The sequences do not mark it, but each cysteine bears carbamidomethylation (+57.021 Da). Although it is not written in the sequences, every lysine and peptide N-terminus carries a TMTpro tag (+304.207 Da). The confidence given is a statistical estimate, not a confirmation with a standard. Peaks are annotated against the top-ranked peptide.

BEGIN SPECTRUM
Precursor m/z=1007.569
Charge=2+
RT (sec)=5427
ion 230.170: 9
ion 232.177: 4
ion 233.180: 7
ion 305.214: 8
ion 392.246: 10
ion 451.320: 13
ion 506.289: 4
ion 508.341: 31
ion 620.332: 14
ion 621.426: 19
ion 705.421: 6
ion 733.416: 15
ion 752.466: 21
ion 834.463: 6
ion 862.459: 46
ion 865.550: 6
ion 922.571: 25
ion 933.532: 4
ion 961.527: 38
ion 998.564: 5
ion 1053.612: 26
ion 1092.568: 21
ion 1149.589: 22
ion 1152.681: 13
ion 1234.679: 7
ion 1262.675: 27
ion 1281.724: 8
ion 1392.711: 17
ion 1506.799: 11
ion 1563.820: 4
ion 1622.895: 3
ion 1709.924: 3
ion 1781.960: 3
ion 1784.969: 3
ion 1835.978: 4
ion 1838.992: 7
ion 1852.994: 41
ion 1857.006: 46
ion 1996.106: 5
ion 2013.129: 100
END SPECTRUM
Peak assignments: b6 = 862.459, b7 = 961.527, y2 = 508.341, b10 = 1262.675, y7 = 1053.612, y6 = 922.571, b9 = 1149.589, b8 = 1092.568, y4 = 752.466, y3 = 621.426, b5 = 733.416, b4 = 620.332, y1 = 451.320, y8 = 1152.681, b12 = 1506.799, b1 = 392.246, intact tag = 305.214, y9 = 1281.724, a10 = 1234.679, y5 = 865.550, a5 = 705.421, a6 = 834.463, precursor-H2O++ = 998.564, a7 = 933.532, b13 = 1563.820, b3 = 506.289, y13 = 1622.895
Leading candidate: SGGNLEVMGLMLGK (99%)
Modified residues: only the fixed ones | Organism: Rattus norvegicus | Measured neutral mass: 2013.123 Da

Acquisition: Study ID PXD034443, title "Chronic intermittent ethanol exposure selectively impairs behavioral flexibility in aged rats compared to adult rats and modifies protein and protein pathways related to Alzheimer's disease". Sampled organism(s): Rattus norvegicus. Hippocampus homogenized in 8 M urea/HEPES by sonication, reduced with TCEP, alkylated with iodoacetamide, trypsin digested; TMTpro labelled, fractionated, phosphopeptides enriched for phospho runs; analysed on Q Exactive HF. Sample conditions: material: hippocampus; time: aged (70 weeks old at start); tmt mix: ethanol gavage and water gavage rats; fraction: 14. Peptides were generated by digestion with trypsin. The instrument used was Q Exactive HF.